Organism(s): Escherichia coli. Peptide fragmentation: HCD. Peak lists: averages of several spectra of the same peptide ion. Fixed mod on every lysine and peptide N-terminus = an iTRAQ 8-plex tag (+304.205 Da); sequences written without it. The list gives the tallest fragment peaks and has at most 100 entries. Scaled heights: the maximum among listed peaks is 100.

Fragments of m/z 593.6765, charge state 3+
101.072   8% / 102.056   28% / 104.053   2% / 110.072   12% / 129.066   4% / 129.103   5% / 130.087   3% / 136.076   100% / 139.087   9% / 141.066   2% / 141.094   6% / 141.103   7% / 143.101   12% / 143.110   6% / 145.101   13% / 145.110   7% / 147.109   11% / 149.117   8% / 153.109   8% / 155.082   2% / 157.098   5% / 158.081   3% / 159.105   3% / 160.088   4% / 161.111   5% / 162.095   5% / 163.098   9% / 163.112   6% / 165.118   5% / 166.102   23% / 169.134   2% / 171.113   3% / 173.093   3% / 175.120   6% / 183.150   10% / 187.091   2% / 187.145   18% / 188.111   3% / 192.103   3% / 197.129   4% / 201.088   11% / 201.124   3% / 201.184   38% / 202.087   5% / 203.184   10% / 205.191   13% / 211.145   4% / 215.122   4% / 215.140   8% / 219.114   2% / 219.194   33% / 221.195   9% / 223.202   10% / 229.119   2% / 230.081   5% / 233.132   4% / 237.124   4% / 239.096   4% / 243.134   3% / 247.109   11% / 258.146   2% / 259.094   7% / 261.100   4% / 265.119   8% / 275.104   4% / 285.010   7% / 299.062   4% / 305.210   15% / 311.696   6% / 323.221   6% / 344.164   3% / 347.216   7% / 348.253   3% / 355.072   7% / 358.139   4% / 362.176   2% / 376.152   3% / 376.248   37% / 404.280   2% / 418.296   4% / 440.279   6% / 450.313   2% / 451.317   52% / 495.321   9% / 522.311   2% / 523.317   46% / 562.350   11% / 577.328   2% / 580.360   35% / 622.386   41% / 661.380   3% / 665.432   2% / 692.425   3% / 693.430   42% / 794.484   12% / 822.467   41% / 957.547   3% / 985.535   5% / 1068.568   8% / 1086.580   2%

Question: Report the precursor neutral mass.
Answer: 1778.008 Da, obtained as 3 × (m/z − 1.00728).

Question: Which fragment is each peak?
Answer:
* 102.056 = immonium E
* 136.076 = immonium Y
* 171.113 = int. VA
* 173.093 = int. AE-CO
* 187.145 = int. TL-CO
* 197.129 = int. TL-H2O
* 201.088 = int. AE
* 215.140 = int. TL
* 237.124 = int. YT-CO
* 243.134 = int. LE
* 247.109 = int. YT-H2O
* 265.119 = int. YT
* 305.210 = intact tag
* 347.216 = y3++
* 348.253 = a1
* 376.248 = b1
* 451.317 = y1
* 495.321 = a2
* 523.317 = b2
* 562.350 = y2-H2O
* 580.360 = y2
* 622.386 = b3
* 665.432 = a4
* 693.430 = b4
* 794.484 = y4
* 822.467 = b5
* 957.547 = y5
* 985.535 = b6
* 1068.568 = b7-H2O
* 1086.580 = b7

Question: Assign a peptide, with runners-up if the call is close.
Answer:
#1 AFVAEYTLEK (prob. 99%)

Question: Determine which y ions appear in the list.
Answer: y1, y2, y3, y4 and y5.

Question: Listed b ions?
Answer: b1, b2, b3, b4, b5, b6 and b7.